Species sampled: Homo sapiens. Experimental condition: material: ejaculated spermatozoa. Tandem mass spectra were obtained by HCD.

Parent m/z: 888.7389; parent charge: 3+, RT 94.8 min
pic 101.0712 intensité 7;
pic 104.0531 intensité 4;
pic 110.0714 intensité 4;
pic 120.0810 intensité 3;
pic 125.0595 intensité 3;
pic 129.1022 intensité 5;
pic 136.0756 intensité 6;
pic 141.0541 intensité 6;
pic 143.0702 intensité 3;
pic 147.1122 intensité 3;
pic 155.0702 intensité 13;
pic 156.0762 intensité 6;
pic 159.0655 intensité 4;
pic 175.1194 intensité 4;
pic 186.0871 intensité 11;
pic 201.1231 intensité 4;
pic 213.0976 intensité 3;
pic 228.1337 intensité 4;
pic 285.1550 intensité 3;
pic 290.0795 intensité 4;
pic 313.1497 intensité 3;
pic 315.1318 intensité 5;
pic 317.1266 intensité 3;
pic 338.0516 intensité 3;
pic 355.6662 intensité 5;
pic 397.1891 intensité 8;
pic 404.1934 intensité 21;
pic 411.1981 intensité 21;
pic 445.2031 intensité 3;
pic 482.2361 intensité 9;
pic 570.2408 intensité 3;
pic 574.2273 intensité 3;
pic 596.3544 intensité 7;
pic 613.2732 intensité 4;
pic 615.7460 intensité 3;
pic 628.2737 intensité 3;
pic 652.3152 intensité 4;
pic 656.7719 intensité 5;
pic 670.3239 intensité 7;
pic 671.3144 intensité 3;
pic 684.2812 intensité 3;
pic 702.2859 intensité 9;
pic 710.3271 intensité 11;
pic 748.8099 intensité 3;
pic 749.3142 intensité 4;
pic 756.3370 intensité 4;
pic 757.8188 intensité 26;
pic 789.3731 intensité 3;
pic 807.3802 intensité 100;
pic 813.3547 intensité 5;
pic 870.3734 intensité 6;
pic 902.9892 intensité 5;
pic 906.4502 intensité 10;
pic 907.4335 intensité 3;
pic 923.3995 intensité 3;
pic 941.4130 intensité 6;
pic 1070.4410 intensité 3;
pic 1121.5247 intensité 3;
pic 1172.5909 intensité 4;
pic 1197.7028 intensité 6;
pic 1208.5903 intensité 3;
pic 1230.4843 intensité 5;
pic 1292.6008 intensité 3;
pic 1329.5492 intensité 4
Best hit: TTQGGPC[+57.0215]PAAC[+57.0215]EVQGMLVPPMAPTGH (99%)
PTMs: carbamidomethylation on C7 and carbamidomethylation on C11
Error: -0.6 ppm
Bond coverage: 14 of 25
Peak identities: 101.0712 immonium Q | 104.0531 immonium M | 110.0714 immonium H | 156.0762 y1 | 186.0871 internal QG | 213.0976 y2 | 228.1337 internal VQ | 285.1550 internal VQG | 290.0795 internal C[+57.0215]E | 313.1497 b3-H2O | 317.1266 internal QGM | 355.6662 y7²⁺ | 397.1891 internal PPMA | 404.1934 y8²⁺ | 411.1981 y4 | 445.2031 b5 | 482.2361 y5 | 613.2732 y6 | 628.2737 internal PAAC[+57.0215]EV | 684.2812 b7-H2O | 702.2859 b7 | 710.3271 y7 | 789.3731 y8-H2O | 807.3802 y8 | 870.3734 b9 | 906.4502 y9 | 923.3995 b10-H2O | 941.4130 b10 | 1230.4843 b12 | 1329.5492 b13